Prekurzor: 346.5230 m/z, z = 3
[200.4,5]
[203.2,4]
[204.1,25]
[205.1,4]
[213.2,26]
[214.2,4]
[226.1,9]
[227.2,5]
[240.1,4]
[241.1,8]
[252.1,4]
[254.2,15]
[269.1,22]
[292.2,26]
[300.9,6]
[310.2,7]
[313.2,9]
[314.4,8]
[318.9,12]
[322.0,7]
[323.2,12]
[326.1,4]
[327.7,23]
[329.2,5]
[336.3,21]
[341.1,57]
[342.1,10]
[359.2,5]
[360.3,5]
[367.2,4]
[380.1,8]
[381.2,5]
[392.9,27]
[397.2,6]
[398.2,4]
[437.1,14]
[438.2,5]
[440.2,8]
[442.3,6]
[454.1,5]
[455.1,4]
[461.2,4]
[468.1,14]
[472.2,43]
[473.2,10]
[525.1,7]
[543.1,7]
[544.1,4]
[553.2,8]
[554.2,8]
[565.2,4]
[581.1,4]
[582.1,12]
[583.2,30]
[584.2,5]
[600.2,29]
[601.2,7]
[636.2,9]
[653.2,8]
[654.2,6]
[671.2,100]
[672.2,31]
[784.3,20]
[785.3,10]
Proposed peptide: GPVLAQMHGK (prob. 0.99)
Modifications: none | Chemical formula: C45H76N14O12S | Calculated mass: 1036.5488 Da | Error: -1.6 ppm | Cleavages seen: 7 of 9 | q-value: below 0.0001 | Source protein: Pulcherriminic acid synthase (cypX, O34926) | Location: 74-83 | Neutral mass: 1036.547 Da | Order taken from the database: G1-P2, G9-K10
Identified fragments:
[200.4,5] [?]
[203.2,4] [?]
[204.1,25] [y2]
[205.1,4] [?]
[213.2,26] [?]
[214.2,4] [?]
[226.1,9] [a3]
[227.2,5] [?]
[240.1,4] [?]
[241.1,8] [?]
[252.1,4] [?]
[254.2,15] [b3]
[269.1,22] [?]
[292.2,26] [?]
[300.9,6] [?]
[310.2,7] [?]
[313.2,9] [?]
[314.4,8] [?]
[318.9,12] [?]
[322.0,7] [?]
[323.2,12] [y3-H2O]
[326.1,4] [?]
[327.7,23] [y9+++ or y6-NH3++]
[329.2,5] [?]
[336.3,21] [y6++]
[341.1,57] [y3]
[342.1,10] [?]
[359.2,5] [?]
[360.3,5] [?]
[367.2,4] [b4]
[380.1,8] [?]
[381.2,5] [?]
[392.9,27] [y7++]
[397.2,6] [?]
[398.2,4] [?]
[437.1,14] [?]
[438.2,5] [?]
[440.2,8] [?]
[442.3,6] [y8++]
[454.1,5] [y4-H2O]
[455.1,4] [?]
[461.2,4] [?]
[468.1,14] [?]
[472.2,43] [y4]
[473.2,10] [y4 isotope]
[525.1,7] [?]
[543.1,7] [?]
[544.1,4] [?]
[553.2,8] [?]
[554.2,8] [?]
[565.2,4] [?]
[581.1,4] [?]
[582.1,12] [?]
[583.2,30] [y5-NH3]
[584.2,5] [y5-NH3 isotope]
[600.2,29] [y5]
[601.2,7] [y5 isotope]
[636.2,9] [?]
[653.2,8] [?]
[654.2,6] [?]
[671.2,100] [y6]
[672.2,31] [y6 isotope]
[784.3,20] [y7]
[785.3,10] [y7 isotope]

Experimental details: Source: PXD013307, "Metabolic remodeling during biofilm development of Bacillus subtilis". Species: Bacillus subtilis subsp. subtilis NCIB 3610 = ATCC 6051 = DSM 10. Proteins were cut into peptides with trypsin. How were the ions fragmented? By HCD. Fragment masses are of low resolution, good to about 0.5 m/z.